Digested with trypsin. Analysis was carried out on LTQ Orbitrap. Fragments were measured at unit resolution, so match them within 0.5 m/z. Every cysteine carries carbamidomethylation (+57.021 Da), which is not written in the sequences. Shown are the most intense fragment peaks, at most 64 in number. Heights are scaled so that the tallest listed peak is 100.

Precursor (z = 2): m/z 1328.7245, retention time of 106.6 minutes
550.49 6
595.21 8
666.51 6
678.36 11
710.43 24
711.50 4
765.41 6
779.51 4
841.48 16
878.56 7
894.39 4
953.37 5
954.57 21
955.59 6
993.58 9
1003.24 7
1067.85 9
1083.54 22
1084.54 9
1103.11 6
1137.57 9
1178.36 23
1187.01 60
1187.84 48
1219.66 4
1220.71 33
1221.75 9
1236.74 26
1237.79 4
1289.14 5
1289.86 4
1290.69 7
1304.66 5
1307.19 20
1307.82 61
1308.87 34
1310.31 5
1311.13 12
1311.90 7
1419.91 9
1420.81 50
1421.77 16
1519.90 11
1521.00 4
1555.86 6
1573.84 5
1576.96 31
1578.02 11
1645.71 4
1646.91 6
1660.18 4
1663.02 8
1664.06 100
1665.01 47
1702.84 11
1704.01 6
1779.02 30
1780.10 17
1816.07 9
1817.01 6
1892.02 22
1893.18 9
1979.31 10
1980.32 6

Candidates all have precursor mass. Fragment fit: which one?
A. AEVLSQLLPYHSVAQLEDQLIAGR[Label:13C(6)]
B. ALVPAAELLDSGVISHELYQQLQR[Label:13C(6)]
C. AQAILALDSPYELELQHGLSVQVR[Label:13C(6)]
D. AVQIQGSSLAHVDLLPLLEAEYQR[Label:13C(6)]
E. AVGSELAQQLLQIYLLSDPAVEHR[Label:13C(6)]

B fits best. Per candidate, the matched b and y ions number 1 for A, 26 for B, 2 for C, 4 for D and 1 for E.

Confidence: 99%
Explained peaks: 550.49 y4, 678.36 y5, 765.41 b8, 841.48 y6, 878.56 b9, 954.57 y7, 955.59 y7 isotope, 993.58 b10, 1003.24 y17^2, 1067.85 y18^2, 1083.54 y8, 1084.54 y8 isotope, 1103.11 y19^2, 1137.57 b12, 1178.36 y21-18^2, 1187.01 y21^2, 1219.66 b13-17, 1220.71 y9, 1221.75 y9 isotope, 1236.74 b13, 1237.79 b13 isotope, 1289.86 y10-18, 1290.69 y10-17, 1307.82 y10, 1308.87 y10 isotope, 1420.81 y11, 1421.77 y11 isotope, 1519.90 y12, 1521.00 y12 isotope, 1555.86 b16-18, 1573.84 b16, 1576.96 y13, 1578.02 y13 isotope, 1646.91 y14-17, 1664.06 y14, 1665.01 y14 isotope, 1702.84 b17, 1704.01 b17 isotope, 1779.02 y15, 1780.10 y15 isotope, 1816.07 b18, 1817.01 b18 isotope, 1892.02 y16, 1893.18 y16 isotope, 1979.31 b19, 1980.32 b19 isotope